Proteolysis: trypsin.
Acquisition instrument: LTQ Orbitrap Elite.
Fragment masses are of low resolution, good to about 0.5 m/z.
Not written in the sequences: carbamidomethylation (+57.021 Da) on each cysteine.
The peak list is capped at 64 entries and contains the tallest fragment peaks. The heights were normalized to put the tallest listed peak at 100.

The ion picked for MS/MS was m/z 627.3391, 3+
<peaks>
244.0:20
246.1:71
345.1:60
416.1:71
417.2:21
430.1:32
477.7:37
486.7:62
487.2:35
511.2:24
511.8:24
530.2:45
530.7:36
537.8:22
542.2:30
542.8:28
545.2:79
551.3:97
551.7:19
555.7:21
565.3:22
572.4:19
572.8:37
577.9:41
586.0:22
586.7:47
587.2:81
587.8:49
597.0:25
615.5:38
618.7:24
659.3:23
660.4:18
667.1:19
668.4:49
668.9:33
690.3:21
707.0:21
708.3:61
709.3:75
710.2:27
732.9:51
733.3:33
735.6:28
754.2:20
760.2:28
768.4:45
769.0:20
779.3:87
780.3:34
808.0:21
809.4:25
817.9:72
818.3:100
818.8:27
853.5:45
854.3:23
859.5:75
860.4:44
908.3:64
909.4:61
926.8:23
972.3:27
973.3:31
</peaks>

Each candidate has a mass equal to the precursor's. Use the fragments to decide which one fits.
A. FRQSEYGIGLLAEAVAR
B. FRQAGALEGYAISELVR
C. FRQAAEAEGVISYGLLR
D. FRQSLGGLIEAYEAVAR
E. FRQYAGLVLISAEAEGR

D. Ion types: b and y; matched: 9 for A, 2 for B, 4 for C, 19 for D and 4 for E.

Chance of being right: 0.99
Explained peaks: 246.1 (y2); 345.1 (y3); 416.1 (y4); 545.2 (y5); 708.3 (y6); 779.3 (y7); 908.3 (y8); 511.2 (y9++); 859.5 (b8); 430.1 (b8++); 486.7 (b9++); 551.3 (b10++); 586.7 (b11++); 668.4 (b12++); 732.9 (b13++); 768.4 (b14++); 817.9 (b15++); 853.5 (b16++); 690.3 (y6-H2O); 659.3 (b12-H2O++); 417.2 (y4 isotope); 780.3 (y7 isotope); 860.4 (b8 isotope)